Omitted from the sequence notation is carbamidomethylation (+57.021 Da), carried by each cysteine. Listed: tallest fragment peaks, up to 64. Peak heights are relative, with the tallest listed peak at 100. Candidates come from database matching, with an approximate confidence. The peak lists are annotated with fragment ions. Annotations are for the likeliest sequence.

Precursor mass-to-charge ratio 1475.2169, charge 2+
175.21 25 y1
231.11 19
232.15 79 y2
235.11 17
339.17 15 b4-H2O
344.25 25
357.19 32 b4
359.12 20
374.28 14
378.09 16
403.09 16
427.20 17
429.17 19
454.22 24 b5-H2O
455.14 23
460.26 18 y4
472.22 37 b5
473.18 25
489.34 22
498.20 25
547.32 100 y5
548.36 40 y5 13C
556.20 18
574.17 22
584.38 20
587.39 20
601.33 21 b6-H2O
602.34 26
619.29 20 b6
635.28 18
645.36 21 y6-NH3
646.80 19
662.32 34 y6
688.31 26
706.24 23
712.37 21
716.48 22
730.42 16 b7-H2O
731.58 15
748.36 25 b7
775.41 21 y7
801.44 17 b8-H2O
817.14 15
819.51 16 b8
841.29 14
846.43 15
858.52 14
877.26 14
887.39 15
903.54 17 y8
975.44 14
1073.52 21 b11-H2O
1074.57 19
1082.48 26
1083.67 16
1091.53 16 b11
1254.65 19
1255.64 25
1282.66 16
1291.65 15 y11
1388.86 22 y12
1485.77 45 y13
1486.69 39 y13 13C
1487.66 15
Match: AGLDDFEAGNTFLLPPTWTQLDSLDGR 99%
Modified residues: none
Chemical formula: C132H197N33O44
Intensity explained: 50%
Bond coverage: 16 of 26
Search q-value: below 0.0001
From protein: NUDIX hydrolase (MSMEI_1017, I7FIX8)
Protein positions: 200-226
Species: Mycolicibacterium smegmatis
Observed mass: 2948.419 Da

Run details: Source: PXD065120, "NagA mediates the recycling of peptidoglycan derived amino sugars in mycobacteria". The sample was prepared from Mycolicibacterium smegmatis. The proteins were cleaved with trypsin. Acquisition instrument: Orbitrap Fusion. The fragment scans are low resolution (about ±0.5 m/z).